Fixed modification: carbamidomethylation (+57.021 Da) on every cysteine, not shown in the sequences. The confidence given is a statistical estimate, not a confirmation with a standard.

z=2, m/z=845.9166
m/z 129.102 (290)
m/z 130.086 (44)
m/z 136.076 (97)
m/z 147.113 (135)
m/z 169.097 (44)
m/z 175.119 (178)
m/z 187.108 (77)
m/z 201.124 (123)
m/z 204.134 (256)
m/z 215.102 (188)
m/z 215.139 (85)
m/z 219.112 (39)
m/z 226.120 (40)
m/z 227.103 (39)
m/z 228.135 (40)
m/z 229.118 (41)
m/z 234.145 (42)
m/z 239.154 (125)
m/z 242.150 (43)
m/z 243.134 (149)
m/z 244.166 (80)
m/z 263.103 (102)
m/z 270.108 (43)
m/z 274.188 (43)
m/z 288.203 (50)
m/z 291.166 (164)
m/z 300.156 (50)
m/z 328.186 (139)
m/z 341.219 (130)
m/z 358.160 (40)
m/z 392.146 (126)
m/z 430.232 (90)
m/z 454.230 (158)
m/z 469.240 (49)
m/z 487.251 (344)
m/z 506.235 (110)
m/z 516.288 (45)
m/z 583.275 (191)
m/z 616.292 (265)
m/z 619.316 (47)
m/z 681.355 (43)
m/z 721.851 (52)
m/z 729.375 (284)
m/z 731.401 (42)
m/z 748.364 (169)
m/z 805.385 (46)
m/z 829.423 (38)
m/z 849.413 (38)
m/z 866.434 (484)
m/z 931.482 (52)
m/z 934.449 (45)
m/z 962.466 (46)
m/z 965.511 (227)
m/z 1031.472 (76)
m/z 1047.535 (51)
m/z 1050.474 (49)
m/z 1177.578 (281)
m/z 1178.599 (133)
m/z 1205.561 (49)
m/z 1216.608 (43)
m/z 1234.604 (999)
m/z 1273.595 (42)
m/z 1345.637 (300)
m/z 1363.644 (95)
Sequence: VDIEGPDVHLEGPEGK, probability 99%
Modifications: none | Formula: C73H115N19O27 | Theoretical neutral mass: 1689.8210 Da | Cleavages seen: 12 of 15 | Observed mass: 1689.819 Da
What each peak is: 129.10 = y1-H2O; 130.09 = y1-NH3; 147.11 = y1; 187.11 = a2; 201.12 = int(DI-CO); 204.13 = y2; 215.10 = b2; 215.14 = int(IE-CO); 227.10 = int(PE); 229.12 = int(DI); 243.13 = int(IE); 270.11 = int(GPD); 300.16 = int(IEG); 328.19 = b3; 358.16 = int(DIE); 430.23 = y4; 469.24 = y5-H2O; 487.25 = y5; 616.29 = y6; 729.38 = y7; 849.41 = y8-NH3; 866.43 = y8; 962.47 = b9; 965.51 = y9; 1177.58 = y11; 1216.61 = y12-H2O; 1234.60 = y12; 1345.64 = y13-H2O; 1363.64 = y13

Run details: Source organism: Ovis aries. Sample conditions: material: primary lymphatic muscle cells (cultured); medium: DMEM high glucose with 10% fetal bovine serum; pooling: cells pooled from three sheep by leg of origin. The peptides result from digestion with trypsin. What were the spectra measured on? Q Exactive.